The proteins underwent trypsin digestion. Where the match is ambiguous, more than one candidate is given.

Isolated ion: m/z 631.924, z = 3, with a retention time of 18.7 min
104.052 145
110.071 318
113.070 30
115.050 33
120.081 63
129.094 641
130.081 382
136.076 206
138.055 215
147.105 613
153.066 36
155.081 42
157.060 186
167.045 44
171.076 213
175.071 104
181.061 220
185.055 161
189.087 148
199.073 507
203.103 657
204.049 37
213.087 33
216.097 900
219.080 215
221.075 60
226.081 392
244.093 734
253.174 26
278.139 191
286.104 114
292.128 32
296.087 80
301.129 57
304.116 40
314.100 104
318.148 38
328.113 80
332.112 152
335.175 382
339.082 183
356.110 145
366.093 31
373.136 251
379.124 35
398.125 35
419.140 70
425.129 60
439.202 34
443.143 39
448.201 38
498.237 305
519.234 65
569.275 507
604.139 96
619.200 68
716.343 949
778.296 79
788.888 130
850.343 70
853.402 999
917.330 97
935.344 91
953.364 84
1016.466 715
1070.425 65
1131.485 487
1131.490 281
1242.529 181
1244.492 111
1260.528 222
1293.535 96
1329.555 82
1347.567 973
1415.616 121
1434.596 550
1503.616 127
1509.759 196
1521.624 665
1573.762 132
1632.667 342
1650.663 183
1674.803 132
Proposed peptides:
* NEESSSEDYHFAYGMK (confidence 99%)
Molecular formula: C81H112N20O31S; Calculated monoisotopic mass: 1892.7523 Da; Share of listed intensity explained: 61%; Bond coverage: 12 of 15; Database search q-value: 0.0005; Neutral mass: 1892.750 Da
Explained peaks:
y3	335.175
y4	498.237
y5	569.275
y6	716.343
y7	853.402
y8	1016.466
y9	1131.490
y10	1260.528
y11	1347.567
y12	1434.596
y13	1521.624
y14	1650.663
b2	244.093
b3	373.136
y3-NH3	318.148
y10-H2O	1242.529
y11-H2O	1329.555
y13-H2O	1503.616
y14-H2O	1632.667
b2-H2O	226.081
b3-NH3	356.110
b4-NH3	443.143
a2	216.097
int(SS-H2O)	157.060
int(SS)	175.071
int(ESS-H2O)	286.104
int(AYG)	292.128
int(YH)	301.129
int(ESS)	304.116
int(SSED)	419.140
int(YHF)	448.201
int(YHFA)	519.234
immonium M	104.052
immonium H	110.071
immonium F	120.081
immonium Y	136.076